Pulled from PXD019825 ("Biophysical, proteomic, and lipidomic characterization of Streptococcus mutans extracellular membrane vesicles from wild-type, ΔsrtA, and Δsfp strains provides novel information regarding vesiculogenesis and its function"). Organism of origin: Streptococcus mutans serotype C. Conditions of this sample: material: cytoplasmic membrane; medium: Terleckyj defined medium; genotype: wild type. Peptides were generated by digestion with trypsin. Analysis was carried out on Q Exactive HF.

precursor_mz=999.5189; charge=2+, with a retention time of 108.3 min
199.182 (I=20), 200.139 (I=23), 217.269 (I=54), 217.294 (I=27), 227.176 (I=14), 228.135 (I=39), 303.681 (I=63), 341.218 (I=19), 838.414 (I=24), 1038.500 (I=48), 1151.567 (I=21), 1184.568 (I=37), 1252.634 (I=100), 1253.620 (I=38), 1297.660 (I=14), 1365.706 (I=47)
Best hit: LLDAGYITIAEHYISYR
Match confidence: 0.90
Other contenders: nothing close
Elemental formula: C93H140N22O27; Precursor mass error: -1.3 ppm; Protein match: ATP-cone domain-containing protein (IGS65_003270, A0AAX1K463); Position in protein: 72-88; Taxon: Streptococcus mutans; Precursor neutral mass: 1997.023 Da; Order not shown by the fragments: D3-Y6, A10-E11, Y13-R17
Ion assignments: a2 199.182, b2 227.176, y6 838.414, y8 1038.500, y9 1151.567, y10 1252.634, b12 1297.660, y11 1365.706